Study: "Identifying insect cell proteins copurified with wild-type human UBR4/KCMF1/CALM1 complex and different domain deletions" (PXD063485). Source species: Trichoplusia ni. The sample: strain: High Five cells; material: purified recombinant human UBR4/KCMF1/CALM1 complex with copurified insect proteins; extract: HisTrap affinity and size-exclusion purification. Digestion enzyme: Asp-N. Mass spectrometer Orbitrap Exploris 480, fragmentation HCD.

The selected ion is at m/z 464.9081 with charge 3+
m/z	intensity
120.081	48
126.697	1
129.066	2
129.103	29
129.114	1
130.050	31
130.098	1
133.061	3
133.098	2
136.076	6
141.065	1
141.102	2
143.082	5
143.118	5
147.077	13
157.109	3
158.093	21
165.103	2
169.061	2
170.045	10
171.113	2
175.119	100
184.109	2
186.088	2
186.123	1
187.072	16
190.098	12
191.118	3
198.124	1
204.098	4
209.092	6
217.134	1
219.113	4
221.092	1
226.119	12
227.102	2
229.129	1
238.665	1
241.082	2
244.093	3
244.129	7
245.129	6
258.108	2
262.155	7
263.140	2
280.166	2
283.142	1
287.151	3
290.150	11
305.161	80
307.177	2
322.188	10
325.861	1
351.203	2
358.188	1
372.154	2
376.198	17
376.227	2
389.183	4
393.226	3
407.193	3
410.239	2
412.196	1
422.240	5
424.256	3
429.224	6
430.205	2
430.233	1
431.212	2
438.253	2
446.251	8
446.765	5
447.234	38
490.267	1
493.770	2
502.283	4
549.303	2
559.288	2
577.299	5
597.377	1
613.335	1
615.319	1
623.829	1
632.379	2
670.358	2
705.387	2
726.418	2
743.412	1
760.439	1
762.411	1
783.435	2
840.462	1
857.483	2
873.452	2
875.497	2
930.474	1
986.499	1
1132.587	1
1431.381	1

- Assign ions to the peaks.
  147.077 → y1
204.098 → y2
493.770 → y10++
244.129 → b2
407.193 → b3
577.299 → b5
705.387 → b6
762.411 → b7
875.497 → b8
438.253 → b8++
502.283 → b9++
623.829 → b12++
129.066 → y1-H2O
130.050 → y1-NH3
186.088 → y2-H2O
187.072 → y2-NH3
244.093 → y3-NH3
372.154 → y4-H2O
226.119 → b2-H2O
227.102 → b2-NH3
389.183 → b3-H2O
559.288 → b5-H2O
857.483 → b8-H2O
549.303 → a5
136.076 → imm. Y

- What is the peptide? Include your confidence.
  1. DKYGLKGLQEGGQ, probability 0.99

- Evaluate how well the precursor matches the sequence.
  Calculation gives m/z 464.9088, hence an error of -1.5 ppm.

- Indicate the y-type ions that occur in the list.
  y1, y2 and y10.